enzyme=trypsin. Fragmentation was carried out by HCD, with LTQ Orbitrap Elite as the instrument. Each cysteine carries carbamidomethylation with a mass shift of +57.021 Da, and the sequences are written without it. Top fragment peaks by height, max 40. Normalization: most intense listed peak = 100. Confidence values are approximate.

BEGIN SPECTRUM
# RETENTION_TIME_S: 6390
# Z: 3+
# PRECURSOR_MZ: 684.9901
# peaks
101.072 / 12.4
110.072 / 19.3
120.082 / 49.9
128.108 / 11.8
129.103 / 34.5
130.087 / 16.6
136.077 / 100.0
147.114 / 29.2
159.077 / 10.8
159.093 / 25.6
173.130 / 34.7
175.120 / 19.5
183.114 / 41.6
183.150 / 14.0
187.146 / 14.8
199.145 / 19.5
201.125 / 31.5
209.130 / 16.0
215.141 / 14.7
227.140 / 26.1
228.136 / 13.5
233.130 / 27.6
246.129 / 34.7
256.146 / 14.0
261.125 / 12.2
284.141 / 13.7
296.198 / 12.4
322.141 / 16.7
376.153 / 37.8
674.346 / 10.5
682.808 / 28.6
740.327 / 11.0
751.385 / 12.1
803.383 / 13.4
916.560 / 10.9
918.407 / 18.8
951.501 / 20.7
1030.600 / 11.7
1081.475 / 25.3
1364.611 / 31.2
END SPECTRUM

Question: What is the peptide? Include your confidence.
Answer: VTLPYDPWYDEAQHYR (99%)

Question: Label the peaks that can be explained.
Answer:
- y1, 175.120
- y5, 674.346
- y6, 803.383
- y7, 918.407
- y8, 1081.475
- y10, 1364.611
- y10²⁺, 682.808
- y11²⁺, 740.327
- b2, 201.125
- b2-H2O, 183.114
- b3-H2O, 296.198
- a2, 173.130
- TL-CO internal, 187.146
- TL internal, 215.141
- PY-CO internal, 233.130
- PW-CO internal, 256.146
- PY internal, 261.125
- PW internal, 284.141
- PYD internal, 376.153
- immonium Q, 101.072
- immonium H, 110.072
- immonium Y, 136.077
- immonium W, 159.093

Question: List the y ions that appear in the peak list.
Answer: y1, y5, y6, y7, y8, y10 and y11.

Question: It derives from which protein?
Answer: Mitochondrial inner membrane i-AAA protease complex subunit MGR1 (MGR1, Q5AHC2), residues 146 to 161.

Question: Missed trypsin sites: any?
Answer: Missed sites: 0.

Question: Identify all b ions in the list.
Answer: b2.